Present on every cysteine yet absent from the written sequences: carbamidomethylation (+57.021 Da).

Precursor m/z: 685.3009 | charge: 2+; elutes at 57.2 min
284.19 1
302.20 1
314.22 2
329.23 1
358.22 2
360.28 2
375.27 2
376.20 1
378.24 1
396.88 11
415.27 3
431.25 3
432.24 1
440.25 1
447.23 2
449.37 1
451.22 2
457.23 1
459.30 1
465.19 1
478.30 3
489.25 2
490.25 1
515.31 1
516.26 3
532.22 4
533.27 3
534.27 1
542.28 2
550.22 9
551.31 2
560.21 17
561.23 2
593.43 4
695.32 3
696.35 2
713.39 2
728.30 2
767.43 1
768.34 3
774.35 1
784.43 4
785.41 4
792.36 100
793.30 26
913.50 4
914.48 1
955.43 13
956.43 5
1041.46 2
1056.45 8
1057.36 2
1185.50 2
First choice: LAETYPDEM[Oxidation]ER
Probability correct: 0.99
Modifications: oxidation on M9; Monoisotopic mass: 1368.5867 Da; Cleavages seen: 6 of 10
Assignments:
314.22	b3+
396.88	y6++
415.27	b4+
451.22	y3+
478.30	y7++
560.21	b5-H2O+
561.23	b5-H2O+ isotope
593.43	y9++
695.32	y5+
792.36	y6+
793.30	y6+ isotope
955.43	y7+
956.43	y7+ isotope
1056.45	y8+
1057.36	y8+ isotope

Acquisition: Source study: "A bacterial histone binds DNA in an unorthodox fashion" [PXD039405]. Sample details: organism: Bdellovibrio bacteriovorus; material: cells; extract: sucrose gradient top fraction (soluble cytosolic proteins); method: LTQ Orbitrap Velos, CID, 120 min stepped gradient. Peptides were generated by digestion with trypsin. Dissociation method: CID. Expect fragment mass errors of up to 0.5 m/z.